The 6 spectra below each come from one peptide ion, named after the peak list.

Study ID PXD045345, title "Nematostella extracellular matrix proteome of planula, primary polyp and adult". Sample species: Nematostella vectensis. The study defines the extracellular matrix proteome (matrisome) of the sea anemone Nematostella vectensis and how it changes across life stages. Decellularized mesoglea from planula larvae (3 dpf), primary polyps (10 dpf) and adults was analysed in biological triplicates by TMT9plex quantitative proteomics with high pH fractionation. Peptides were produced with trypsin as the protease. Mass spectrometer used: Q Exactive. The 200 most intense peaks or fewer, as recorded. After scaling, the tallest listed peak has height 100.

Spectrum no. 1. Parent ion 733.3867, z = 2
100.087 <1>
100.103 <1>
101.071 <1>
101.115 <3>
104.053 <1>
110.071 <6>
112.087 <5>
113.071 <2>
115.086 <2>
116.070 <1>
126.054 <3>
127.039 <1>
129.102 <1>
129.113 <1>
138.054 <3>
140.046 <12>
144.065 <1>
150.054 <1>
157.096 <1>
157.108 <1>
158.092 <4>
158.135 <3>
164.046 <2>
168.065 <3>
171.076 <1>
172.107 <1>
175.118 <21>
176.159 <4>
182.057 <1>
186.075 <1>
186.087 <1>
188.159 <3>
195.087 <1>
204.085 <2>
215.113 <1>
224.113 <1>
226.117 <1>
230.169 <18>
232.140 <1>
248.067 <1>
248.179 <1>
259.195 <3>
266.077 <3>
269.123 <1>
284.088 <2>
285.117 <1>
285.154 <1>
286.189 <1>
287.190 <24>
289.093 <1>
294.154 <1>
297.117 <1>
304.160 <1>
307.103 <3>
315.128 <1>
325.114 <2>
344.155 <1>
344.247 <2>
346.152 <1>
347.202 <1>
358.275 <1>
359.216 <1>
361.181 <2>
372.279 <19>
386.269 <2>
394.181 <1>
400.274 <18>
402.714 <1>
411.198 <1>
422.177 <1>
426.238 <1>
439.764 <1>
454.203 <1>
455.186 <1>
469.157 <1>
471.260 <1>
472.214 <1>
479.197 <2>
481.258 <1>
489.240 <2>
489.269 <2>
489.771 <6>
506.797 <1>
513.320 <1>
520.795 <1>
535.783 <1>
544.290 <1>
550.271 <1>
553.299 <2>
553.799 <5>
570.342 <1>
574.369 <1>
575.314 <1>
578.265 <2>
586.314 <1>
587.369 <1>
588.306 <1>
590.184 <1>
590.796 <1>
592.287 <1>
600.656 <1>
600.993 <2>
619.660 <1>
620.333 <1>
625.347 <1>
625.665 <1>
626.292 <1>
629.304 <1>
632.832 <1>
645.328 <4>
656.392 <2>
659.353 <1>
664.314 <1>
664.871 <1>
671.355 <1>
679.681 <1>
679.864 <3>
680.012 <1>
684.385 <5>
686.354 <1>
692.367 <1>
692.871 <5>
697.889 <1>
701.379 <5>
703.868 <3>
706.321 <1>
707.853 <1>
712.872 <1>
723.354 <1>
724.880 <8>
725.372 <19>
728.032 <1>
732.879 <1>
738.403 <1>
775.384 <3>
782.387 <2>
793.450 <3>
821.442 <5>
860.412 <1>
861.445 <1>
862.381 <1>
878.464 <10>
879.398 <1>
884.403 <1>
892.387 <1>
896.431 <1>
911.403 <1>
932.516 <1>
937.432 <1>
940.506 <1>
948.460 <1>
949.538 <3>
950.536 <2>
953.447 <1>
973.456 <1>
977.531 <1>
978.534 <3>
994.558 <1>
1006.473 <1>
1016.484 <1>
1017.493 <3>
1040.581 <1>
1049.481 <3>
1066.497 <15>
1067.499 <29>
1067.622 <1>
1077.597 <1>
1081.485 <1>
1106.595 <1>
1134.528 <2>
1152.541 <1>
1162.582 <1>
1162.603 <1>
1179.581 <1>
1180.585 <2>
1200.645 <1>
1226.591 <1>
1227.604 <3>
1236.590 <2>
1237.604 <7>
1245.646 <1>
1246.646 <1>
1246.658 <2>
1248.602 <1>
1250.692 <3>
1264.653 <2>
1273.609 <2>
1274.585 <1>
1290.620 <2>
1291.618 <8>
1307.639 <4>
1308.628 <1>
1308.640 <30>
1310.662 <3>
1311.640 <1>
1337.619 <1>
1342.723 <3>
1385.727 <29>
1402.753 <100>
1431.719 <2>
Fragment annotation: 175.118: y1 | 304.160: y2 | 361.181: y3 | 489.240: y4 | 588.306: y5 | 645.328: y6 | 782.387: y7 | 896.431: y8 | 953.447: y9 | 1066.497: y10 | 1179.581: y11 | 287.190: b1 | 400.274: b2 | 513.320: b3 | 570.342: b4 | 684.385: b5 | 821.442: b6 | 878.464: b7 | 977.531: b8 | 489.269: b8++ | 553.299: b9++ | 1162.603: b10 | 157.108: y1-H2O | 158.092: y1-NH3 | 344.155: y3-NH3 | 472.214: y4-NH3 | 879.398: y8-NH3 | 402.714: b6-NH3++ | 861.445: b7-NH3 | 544.290: b9-H2O++ | 259.195: a1 | 372.279: a2 | 656.392: a5 | 793.450: a6 | 949.538: a8 | 285.117: internal-P(+15.99)GN | 285.154: internal-GVQ | 294.154: internal-HGV | 297.117: internal-QGE-H2O | 315.128: internal-QGE | 422.177: internal-P(+15.99)GNH | 479.197: internal-P(+15.99)GNHG | 578.265: internal-P(+15.99)GNHGV | 101.071: Imm-Q | 110.071: Imm-H | 112.087: Imm-R-NH3 | 129.113: Imm-R | 230.169: intact tag | 950.536: a8 M+1
Candidate: (+229.16)-GLP(+15.99)GNHGVQGER (probable, 90%)
Modified residues: a TMT 6/10/11-plex tag on the N-terminus and oxidation on P3
Intensity explained: 31%
Cleavages seen: 11 of 11
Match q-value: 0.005

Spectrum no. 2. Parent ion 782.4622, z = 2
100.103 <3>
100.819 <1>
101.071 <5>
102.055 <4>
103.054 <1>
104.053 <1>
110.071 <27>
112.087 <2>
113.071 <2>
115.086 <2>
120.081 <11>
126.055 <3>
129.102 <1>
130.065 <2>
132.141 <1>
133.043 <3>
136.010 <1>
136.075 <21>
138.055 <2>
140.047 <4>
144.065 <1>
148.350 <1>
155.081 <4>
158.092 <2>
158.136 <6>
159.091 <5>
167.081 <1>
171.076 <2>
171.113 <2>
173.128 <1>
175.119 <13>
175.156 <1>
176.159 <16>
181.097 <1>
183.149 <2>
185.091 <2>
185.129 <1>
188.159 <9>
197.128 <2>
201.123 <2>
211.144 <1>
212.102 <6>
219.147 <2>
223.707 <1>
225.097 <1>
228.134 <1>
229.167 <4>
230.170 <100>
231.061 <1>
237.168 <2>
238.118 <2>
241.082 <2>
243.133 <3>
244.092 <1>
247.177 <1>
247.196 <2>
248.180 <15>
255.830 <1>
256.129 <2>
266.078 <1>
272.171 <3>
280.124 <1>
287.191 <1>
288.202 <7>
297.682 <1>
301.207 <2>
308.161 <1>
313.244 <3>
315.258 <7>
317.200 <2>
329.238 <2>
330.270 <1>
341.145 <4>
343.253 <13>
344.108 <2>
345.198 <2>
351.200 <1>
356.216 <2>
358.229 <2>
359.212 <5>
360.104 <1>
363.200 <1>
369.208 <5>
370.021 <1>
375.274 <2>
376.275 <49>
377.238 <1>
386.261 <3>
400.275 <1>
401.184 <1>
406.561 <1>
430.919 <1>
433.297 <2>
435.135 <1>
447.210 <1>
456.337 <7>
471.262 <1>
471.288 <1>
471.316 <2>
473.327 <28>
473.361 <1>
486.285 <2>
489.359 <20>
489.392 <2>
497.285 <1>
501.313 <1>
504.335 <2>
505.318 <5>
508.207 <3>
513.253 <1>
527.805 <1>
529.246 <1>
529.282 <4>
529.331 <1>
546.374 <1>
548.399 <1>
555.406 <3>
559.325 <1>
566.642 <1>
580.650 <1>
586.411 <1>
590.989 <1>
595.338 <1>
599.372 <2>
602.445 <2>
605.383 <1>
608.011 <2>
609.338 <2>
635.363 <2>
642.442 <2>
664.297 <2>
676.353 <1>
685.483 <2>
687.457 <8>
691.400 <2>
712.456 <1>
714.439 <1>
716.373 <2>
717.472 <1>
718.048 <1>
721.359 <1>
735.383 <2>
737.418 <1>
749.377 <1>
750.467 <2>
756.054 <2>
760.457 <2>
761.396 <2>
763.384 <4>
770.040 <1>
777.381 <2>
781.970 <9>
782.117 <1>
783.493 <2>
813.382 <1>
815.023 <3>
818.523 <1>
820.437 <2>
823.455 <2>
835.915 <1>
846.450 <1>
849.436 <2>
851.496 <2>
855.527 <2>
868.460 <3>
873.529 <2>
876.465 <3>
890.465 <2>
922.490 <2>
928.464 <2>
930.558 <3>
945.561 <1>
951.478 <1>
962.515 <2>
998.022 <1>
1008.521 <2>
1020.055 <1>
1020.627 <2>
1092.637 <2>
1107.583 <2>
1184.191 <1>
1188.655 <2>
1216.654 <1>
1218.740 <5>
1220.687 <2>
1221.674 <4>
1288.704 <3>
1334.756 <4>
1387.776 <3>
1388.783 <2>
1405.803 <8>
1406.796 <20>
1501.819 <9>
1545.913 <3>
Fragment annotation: 376.275: y1 | 505.318: y2 | 691.400: y3 | 820.437: y4 | 1008.521: y6 | 1107.583: y7 | 343.253: b1 | 456.337: b2 | 555.406: b3 | 642.442: b4 | 315.258: a1 | 102.055: Imm-E | 159.091: Imm-W | 230.170: intact tag
Candidate: (+229.16)-LLVSTEWEK(+229.16) picked at isotope +1 (secure, 99%)
Modified residues: a TMT 6/10/11-plex tag on the N-terminus and a TMT 6/10/11-plex tag on K9
Intensity explained: 27%
Cleavages seen: 8 of 8
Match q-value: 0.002

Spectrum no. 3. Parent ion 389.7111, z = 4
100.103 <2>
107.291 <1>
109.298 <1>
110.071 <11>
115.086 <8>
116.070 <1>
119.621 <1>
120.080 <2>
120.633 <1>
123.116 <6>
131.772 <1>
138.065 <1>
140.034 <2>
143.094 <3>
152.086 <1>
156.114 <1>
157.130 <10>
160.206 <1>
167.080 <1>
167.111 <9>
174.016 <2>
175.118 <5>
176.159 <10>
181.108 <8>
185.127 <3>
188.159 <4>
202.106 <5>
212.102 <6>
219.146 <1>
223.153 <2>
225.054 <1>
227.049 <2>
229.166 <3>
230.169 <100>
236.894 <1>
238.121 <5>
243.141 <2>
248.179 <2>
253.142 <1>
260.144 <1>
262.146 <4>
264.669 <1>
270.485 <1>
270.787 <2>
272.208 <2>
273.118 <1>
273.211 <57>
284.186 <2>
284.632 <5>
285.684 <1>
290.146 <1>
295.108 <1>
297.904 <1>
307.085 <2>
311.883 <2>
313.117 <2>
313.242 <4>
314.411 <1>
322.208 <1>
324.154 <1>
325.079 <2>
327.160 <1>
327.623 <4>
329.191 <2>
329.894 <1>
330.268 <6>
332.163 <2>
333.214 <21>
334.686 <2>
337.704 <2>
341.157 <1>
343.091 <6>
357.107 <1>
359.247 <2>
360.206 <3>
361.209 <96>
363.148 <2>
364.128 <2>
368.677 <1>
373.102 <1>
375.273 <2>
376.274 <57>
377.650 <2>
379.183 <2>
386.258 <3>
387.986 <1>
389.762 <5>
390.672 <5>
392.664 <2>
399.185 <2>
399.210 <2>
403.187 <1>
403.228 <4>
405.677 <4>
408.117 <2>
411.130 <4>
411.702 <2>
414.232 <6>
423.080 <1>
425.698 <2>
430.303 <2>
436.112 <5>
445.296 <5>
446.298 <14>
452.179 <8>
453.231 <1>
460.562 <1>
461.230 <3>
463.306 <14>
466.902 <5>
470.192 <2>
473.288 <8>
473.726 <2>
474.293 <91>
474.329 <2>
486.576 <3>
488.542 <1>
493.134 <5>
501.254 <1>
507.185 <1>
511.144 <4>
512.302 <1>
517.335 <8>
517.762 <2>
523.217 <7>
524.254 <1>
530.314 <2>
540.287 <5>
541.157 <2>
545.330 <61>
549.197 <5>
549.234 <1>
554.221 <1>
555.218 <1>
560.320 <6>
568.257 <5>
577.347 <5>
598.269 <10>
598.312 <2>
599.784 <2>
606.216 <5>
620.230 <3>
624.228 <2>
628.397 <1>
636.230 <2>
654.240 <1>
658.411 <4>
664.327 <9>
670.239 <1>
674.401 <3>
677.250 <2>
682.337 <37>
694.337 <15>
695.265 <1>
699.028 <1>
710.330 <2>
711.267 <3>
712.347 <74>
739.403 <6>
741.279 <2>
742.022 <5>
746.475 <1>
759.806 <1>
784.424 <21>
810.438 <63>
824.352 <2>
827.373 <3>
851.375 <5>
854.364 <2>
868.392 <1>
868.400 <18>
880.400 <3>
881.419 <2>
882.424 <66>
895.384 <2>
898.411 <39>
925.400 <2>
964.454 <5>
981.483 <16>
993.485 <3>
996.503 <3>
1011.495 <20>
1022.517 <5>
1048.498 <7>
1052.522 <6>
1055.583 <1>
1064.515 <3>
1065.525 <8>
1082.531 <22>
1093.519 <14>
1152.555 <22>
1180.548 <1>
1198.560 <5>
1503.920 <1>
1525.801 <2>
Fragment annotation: 376.274: y1 | 463.306: y2 | 577.347: y3 | 674.401: y4 | 337.704: y4++ | 827.373: y5 | 898.411: y6 | 1011.495: y7 | 1082.531: y8 | 598.312: y9++ | 361.209: b1 | 474.293: b2 | 545.330: b3 | 658.411: b4 | 882.424: b6 | 1093.519: b8 | 1180.548: b9 | 359.247: y1-NH3 | 445.296: y2-H2O | 223.153: y2-H2O++ | 560.320: y3-NH3 | 329.191: y4-NH3++ | 405.677: y5-NH3++ | 880.400: y6-H2O | 993.485: y7-H2O | 1064.515: y8-H2O | 333.214: a1 | 446.298: a2 | 517.335: a3 | 1065.525: a8 | 1152.555: a9 | 185.127: internal-LA | 212.102: internal-PN | 436.112: internal-AD(+37.95)PN | 230.169: intact tag
Candidate: (+229.16)-MLAIADPNSK(+229.16), carrying a calcium ion in place of two protons (+37.947 Da) at an undetermined site (probable, 90%)

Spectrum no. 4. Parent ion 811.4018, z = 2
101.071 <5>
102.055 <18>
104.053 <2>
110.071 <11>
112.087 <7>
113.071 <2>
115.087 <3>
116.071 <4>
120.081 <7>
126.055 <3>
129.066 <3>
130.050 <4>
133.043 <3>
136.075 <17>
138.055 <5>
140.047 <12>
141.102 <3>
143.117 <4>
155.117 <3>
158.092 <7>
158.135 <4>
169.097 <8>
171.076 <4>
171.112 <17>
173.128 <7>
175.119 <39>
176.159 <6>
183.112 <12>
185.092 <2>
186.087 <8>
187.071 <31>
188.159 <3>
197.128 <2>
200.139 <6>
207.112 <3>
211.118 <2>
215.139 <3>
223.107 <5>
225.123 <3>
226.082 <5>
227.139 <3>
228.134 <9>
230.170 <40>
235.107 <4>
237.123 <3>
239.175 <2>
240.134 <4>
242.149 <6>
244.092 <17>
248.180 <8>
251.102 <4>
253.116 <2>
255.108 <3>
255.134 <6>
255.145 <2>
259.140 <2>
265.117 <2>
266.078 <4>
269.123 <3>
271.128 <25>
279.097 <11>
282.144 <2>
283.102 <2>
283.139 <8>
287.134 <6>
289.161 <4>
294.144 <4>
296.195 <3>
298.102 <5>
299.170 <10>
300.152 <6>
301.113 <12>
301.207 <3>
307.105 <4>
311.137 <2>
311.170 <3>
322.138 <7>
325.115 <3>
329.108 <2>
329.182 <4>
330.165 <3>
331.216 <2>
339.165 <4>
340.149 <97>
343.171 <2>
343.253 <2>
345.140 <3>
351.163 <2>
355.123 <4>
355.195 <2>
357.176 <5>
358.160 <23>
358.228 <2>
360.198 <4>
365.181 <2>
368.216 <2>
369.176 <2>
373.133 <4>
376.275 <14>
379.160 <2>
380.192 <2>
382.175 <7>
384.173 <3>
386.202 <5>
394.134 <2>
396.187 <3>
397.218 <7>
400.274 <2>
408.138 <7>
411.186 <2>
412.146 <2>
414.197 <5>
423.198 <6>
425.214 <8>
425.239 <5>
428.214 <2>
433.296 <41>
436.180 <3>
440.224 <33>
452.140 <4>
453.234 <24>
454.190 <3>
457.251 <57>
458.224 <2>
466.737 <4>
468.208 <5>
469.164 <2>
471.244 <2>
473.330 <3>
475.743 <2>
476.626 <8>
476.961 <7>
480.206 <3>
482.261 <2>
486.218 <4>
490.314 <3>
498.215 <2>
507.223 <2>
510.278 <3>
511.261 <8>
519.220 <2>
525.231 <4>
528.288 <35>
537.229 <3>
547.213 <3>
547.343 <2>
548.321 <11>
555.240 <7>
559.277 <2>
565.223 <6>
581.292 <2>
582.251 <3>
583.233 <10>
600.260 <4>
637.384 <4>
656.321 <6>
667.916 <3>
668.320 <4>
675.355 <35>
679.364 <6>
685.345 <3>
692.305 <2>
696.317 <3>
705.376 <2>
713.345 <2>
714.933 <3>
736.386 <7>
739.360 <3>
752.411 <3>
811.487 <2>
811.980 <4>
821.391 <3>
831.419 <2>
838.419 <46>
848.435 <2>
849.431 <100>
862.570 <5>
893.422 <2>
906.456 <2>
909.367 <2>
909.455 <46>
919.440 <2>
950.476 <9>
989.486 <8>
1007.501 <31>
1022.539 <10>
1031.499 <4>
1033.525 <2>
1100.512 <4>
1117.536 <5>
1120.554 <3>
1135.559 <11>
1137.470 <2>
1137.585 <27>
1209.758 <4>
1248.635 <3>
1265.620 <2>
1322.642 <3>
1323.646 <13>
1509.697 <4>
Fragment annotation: 175.119: y1 | 289.161: y2 | 360.198: y3 | 457.251: y4 | 528.288: y5 | 675.355: y6 | 838.419: y7 | 909.455: y8 | 1022.539: y9 | 1265.620: y11 | 1322.642: y12 | 171.112: b2 | 300.152: b3 | 357.176: b4 | 486.218: b5 | 600.260: b6 | 713.345: b7 | 158.092: y1-NH3 | 343.171: y3-NH3 | 440.224: y4-NH3 | 511.261: y5-NH3 | 821.391: y7-NH3 | 282.144: b3-H2O | 339.165: b4-H2O | 468.208: b5-H2O | 582.251: b6-H2O | 583.233: b6-NH3 | 696.317: b7-NH3 | 143.117: a2 | 329.182: a4 | 458.224: a5 | 685.345: a7 | 226.082: internal-GEG-H2O | 240.134: internal-APA | 244.092: internal-GEG | 283.102: internal-GEN-H2O | 283.139: internal-PAN | 299.170: internal-NLA | 301.113: internal-GEN | 373.133: internal-GEGE | 382.175: internal-AYF | 414.197: internal-GENL | 428.214: internal-ENLA | 102.055: Imm-E | 112.087: Imm-R-NH3 | 120.081: Imm-F | 136.075: Imm-Y
Candidate: LGEGENLAYFAPANR (secure, 99%)
Modified residues: none
Intensity explained: 35%
Cleavages seen: 13 of 14
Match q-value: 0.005

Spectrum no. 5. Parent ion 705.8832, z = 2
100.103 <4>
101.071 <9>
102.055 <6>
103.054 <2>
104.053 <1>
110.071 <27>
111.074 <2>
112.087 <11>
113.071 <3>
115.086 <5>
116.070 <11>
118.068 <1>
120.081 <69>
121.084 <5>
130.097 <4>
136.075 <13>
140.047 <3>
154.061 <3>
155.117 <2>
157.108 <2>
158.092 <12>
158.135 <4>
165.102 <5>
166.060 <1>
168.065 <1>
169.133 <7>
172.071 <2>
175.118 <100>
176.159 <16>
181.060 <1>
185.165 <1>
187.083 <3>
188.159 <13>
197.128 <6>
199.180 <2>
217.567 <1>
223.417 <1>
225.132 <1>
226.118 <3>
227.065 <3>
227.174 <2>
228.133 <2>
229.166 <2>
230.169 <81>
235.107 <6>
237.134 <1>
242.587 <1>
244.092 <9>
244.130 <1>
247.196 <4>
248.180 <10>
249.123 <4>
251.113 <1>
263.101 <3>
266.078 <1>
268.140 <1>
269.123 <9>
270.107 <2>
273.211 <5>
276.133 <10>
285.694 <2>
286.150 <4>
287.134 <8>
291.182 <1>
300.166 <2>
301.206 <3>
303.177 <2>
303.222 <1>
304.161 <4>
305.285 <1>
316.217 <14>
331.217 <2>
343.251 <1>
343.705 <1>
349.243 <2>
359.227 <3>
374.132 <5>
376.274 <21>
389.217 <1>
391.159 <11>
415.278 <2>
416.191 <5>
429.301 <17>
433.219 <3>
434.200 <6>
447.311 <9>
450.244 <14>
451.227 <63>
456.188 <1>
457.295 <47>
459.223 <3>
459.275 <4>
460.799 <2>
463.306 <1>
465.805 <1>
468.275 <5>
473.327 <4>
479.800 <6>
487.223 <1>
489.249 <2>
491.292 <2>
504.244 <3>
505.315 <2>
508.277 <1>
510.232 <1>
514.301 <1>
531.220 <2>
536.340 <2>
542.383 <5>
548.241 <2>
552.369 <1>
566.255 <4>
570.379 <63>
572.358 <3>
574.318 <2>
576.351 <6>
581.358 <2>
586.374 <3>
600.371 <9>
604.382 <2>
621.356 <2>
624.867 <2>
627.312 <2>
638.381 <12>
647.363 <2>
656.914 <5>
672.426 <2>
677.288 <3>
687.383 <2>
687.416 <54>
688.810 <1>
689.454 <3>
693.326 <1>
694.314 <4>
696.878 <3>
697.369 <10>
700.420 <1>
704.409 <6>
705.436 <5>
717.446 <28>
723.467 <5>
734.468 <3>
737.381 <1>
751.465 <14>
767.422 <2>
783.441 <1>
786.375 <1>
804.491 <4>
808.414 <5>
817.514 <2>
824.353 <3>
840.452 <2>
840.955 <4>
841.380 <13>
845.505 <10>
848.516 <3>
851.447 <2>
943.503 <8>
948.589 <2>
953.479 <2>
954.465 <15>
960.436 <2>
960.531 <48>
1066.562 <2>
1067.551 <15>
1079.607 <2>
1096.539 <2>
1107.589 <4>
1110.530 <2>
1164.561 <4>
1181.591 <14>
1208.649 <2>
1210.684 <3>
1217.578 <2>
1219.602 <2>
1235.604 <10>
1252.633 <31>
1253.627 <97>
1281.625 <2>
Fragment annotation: 175.118: y1 | 304.161: y2 | 451.227: y3 | 566.255: y4 | 694.314: y5 | 841.380: y6 | 954.465: y7 | 1067.551: y8 | 457.295: b2 | 570.379: b3 | 717.446: b4 | 845.505: b5 | 960.531: b6 | 1107.589: b7 | 157.108: y1-H2O | 158.092: y1-NH3 | 286.150: y2-H2O | 287.134: y2-NH3 | 433.219: y3-H2O | 434.200: y3-NH3 | 548.241: y4-H2O | 677.288: y5-NH3 | 824.353: y6-NH3 | 552.369: b3-H2O | 700.420: b4-NH3 | 943.503: b6-NH3 | 316.217: a1 | 429.301: a2 | 542.383: a3 | 689.454: a4 | 817.514: a5 | 1079.607: a7 | 696.878: precursor-H2O++ | 697.369: precursor-NH3++ | 199.180: internal-LL-CO | 227.174: internal-LL | 235.107: internal-DF-CO | 244.092: internal-QD | 263.101: internal-DF | 276.133: internal-FQ | 389.217: internal-LFQ | 391.159: internal-FQD | 504.244: internal-LFQD | 101.071: Imm-Q | 112.087: Imm-R-NH3 | 120.081: Imm-F | 230.169: intact tag | 121.084: Imm-F M+1
Candidate: (+229.16)-NLLFQDFQ(+0.98)R (secure, 99%)
Modified residues: a TMT 6/10/11-plex tag on the N-terminus and deamidation on Q8
Intensity explained: 53%
Cleavages seen: 8 of 8
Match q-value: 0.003

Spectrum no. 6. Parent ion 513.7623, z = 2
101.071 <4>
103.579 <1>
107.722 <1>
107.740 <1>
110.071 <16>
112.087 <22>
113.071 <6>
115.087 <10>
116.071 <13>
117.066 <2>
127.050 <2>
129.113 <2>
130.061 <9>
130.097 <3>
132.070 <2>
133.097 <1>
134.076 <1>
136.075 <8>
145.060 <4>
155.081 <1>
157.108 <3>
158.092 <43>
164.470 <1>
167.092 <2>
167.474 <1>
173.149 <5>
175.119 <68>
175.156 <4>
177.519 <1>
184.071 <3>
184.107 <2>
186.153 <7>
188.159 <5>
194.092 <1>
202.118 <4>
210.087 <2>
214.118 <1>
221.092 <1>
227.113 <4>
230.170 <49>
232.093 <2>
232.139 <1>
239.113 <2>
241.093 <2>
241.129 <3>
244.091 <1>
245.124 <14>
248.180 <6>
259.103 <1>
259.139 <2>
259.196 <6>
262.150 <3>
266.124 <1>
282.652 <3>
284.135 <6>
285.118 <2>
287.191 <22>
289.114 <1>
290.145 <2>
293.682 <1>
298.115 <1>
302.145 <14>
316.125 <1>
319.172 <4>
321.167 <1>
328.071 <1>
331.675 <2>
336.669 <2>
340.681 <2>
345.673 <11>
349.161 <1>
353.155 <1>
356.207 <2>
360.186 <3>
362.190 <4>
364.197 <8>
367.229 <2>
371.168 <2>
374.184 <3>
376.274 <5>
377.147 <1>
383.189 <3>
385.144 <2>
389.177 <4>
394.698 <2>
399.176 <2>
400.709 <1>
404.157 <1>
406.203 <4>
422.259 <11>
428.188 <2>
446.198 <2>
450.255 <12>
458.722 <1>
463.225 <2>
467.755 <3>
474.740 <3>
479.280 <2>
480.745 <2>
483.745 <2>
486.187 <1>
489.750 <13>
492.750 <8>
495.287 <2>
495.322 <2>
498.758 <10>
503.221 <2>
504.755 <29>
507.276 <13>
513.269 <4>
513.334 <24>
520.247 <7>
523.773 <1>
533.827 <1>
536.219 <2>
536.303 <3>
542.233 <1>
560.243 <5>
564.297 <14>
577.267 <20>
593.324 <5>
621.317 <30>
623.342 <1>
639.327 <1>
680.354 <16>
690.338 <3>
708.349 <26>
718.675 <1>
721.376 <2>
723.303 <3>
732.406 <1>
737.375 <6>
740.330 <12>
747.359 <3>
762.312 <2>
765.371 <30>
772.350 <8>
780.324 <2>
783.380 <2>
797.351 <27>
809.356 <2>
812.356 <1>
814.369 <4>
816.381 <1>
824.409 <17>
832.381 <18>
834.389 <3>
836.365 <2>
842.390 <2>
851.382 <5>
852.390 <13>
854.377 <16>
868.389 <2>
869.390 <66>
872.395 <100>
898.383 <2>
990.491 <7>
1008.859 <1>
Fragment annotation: 175.119: y1 | 262.150: y2 | 319.172: y3 | 406.203: y4 | 463.225: y5 | 520.247: y6 | 577.267: y7 | 740.330: y8 | 287.191: b1 | 450.255: b2 | 507.276: b3 | 564.297: b4 | 621.317: b5 | 708.349: b6 | 765.371: b7 | 157.108: y1-H2O | 158.092: y1-NH3 | 245.124: y2-NH3 | 302.145: y3-NH3 | 389.177: y4-NH3 | 446.198: y5-NH3 | 503.221: y6-NH3 | 560.243: y7-NH3 | 723.303: y8-NH3 | 690.338: b6-H2O | 747.359: b7-H2O | 834.389: b8-H2O | 259.196: a1 | 422.259: a2 | 479.280: a3 | 536.303: a4 | 593.324: a5 | 680.354: a6 | 737.375: a7 | 504.755: precursor-H2O++ | 117.066: internal-GS-CO | 127.050: internal-GS-H2O | 145.060: internal-GS | 221.092: internal-YG | 232.093: internal-SGS | 259.103: internal-GGGS | 289.114: internal-GSGS | 112.087: Imm-R-NH3 | 129.113: Imm-R | 136.075: Imm-Y | 230.170: intact tag
Candidate: (+229.16)-GYGGGSGSR (secure, 99%)
Modified residues: a TMT 6/10/11-plex tag on the N-terminus
Intensity explained: 47%
Cleavages seen: 8 of 8
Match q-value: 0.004